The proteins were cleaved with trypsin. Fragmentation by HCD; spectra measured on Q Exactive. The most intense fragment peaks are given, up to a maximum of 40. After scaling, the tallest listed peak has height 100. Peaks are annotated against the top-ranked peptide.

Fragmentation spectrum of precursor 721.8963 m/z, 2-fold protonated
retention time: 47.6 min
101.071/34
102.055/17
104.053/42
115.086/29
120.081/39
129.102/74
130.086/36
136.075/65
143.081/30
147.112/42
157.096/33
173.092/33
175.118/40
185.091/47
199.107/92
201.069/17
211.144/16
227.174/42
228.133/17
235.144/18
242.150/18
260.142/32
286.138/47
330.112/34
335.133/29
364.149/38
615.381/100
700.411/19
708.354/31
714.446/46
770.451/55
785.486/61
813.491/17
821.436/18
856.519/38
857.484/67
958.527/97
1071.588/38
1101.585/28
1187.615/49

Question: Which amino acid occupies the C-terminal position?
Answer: The residue is lysine (K).

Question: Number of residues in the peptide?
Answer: 15 residues in total.

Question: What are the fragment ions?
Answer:
y1 +K: 147.112
y6: 615.381
y7 +V: 714.446
y8 +A: 785.486
y9 +A: 856.519
y12 +SDE: 1187.615
b2 +AA: 143.081
y1-H2O: 129.102
y1-NH3: 130.086
a2: 115.086
int(AVG): 228.133
int(AAV): 242.150
immonium Q: 101.071
immonium E: 102.055

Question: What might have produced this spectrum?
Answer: AALSDEAAVGGLQIK, 0.99

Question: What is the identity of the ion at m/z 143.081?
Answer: For m/z 143.081, the assignment is b2: the first 2 residues (AA), charge 1+.

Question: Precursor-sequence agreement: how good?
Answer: The deviation from the calculated m/z of 721.8961 is +0.3 ppm.

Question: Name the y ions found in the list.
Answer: y1, y6, y7, y8, y9 and y12.

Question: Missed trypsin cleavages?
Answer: None present.